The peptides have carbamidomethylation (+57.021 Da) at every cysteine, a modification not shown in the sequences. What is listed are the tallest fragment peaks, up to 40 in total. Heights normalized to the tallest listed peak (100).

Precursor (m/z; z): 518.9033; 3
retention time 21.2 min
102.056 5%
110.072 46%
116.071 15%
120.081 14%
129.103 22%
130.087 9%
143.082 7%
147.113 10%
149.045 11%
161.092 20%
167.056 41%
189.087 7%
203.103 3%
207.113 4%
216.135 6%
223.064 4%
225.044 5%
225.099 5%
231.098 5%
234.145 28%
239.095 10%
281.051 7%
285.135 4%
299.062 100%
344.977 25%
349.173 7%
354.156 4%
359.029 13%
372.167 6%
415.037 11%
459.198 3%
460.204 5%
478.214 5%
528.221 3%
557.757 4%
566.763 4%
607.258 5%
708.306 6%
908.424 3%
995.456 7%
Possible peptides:
1. TSSFHSSLTEQ(+0.98)DSK - 0.99
Elemental formula: C64H99N17O28
Precursor error: +2.3 ppm
Backbone bonds with an ion: 10 of 13
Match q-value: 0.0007
Precursor neutral mass: 1553.688 Da
Residues whose order the peaks leave open: T1-S2, S3-F4, S7-L8
Ions assigned: 110.072 is imm H | 234.145 is y2 | 129.103 is y1-H2O | 161.092 is a2 | 120.081 is imm F | 147.113 is y1 | 130.087 is y1-NH3 | 349.173 is y3 | 995.456 is y9 | 189.087 is b2 | 708.306 is y6 | 372.167 is int SFH | 216.135 is y2-H2O | 231.098 is y4-NH3(2+) | 102.056 is imm E | 460.204 is y4-H2O | 478.214 is y4 | 607.258 is y5 | 354.156 is int SFH-H2O | 566.763 is y10(2+) | 557.757 is y10-H2O(2+) | 459.198 is int SSFH | 908.424 is y8

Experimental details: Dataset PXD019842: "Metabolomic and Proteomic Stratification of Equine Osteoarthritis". organism=Equus caballus. Conditions of this sample: material: synovial fluid; extract: native (no depletion). Digestion was done with trypsin. What were the spectra measured on? Q Exactive.